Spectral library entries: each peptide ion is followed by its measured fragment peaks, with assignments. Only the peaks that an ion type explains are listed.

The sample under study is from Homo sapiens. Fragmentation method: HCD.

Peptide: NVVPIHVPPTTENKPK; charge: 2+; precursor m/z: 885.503
110.07	83	imm. H
129.10	73	y1-H2O
186.12	122	a2
214.12	189	b2
237.14	34	int(HV)
244.17	121	y2
313.19	131	b3
348.20	178	int(PIH)
447.27	249	int(VPIH)
486.30	31	y4
624.35	27	y11(2+)
632.39	30	a6
660.38	100	b6
729.41	259	y13(2+)
759.45	256	b7
778.95	44	y14(2+)
876.98	55	p-NH3(2+)
914.50	37	y8
993.54	24	y9-H2O
994.53	38	y9-NH3
1011.55	999	y9
1110.62	97	y10
1247.67	44	y11
1457.80	138	y13
Conf.: 0.99

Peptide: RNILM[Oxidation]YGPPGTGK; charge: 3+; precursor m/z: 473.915
127.09	139	int(GP-CO)
129.10	181	y1-H2O
130.09	35	y1-NH3
136.08	999	imm. Y
147.11	59	y1
155.08	107	int(GP)
193.10	31	int(YG-CO)
204.13	61	y2
221.09	49	int(YG)
228.13	35	int(NI)
230.13	36	y5(2+)
252.13	36	int(GPP)
256.13	38	int(PGT)
278.66	245	y6(2+)
287.17	29	y3-H2O
305.18	70	y3
309.16	31	int(GPPG)
313.15	82	int(PGTG)
344.19	35	y4-H2O
362.20	81	y4
410.20	69	int(PPGTG)
441.25	144	y5-H2O
459.26	574	y5
538.30	136	y6-H2O
556.31	497	y6
595.32	88	y7-H2O
613.33	451	y7
776.39	112	y8
Conf.: 0.90

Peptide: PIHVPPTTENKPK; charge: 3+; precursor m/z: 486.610
110.07	669	imm. H
129.10	647	y1-H2O
130.09	84	y1-NH3
147.11	191	y1
183.15	691	a2
199.11	405	int(PT)
209.14	601	int(HV-CO)
211.14	157	b2
226.16	211	y2-H2O
235.15	234	y4-NH3(2+)
237.14	643	int(HV)
243.15	170	int(NK)
244.17	604	y2
251.15	299	int(IH)
272.67	462	b5(2+)
296.16	90	int(PPT)
321.19	155	b6(2+)
348.20	863	b3
350.22	158	int(IHV)
358.70	81	y6(2+)
362.71	152	b7-H2O(2+)
372.26	79	y3
419.28	175	a4
447.27	999	b4
480.61	88	p-H2O(3+)
480.94	178	p-NH3(3+)
497.28	307	y9-H2O(2+)
506.28	721	y9(2+)
544.33	352	b5
597.33	204	y5-H2O
615.35	499	y5
716.40	737	y6
817.45	333	y7
896.48	148	y8-H2O
914.49	256	y8
993.54	283	y9-H2O
1011.55	570	y9
Conf.: 0.99

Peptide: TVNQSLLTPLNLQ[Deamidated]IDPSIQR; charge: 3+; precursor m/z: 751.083
101.07	25	imm. Q
173.13	124	a2
175.12	67	y1
183.15	56	int(PL-CO)
200.14	32	int(LN-CO)
201.12	108	b2
211.14	52	int(PL)
215.14	31	int(LT)
228.14	35	int(LN)
229.12	32	int(ID)
243.11	57	int(NQ)
243.13	33	int(LQ[Deamidated])
286.15	24	y2-NH3
300.68	67	y5(2+)
303.18	45	y2
325.19	132	int(PLN)
326.17	49	int(IDP)
357.18	34	int(NLQ[Deamidated])
425.21	42	b4-H2O
426.24	29	int(TPLN)
438.27	36	int(PLNL)
443.23	30	b4
503.29	41	y4
530.26	24	b5
567.31	60	int(PLNLQ[Deamidated])
583.32	35	y5-NH3
600.35	999	y5
625.33	35	b6-H2O
643.34	27	b6
697.89	32	y12(2+)
715.37	195	y6
738.42	45	b7-H2O
828.46	209	y7
839.46	69	b8-H2O
857.47	53	b8
957.50	186	y8
1070.58	75	y9
1184.63	92	y10
1394.77	29	y12
Conf.: 0.98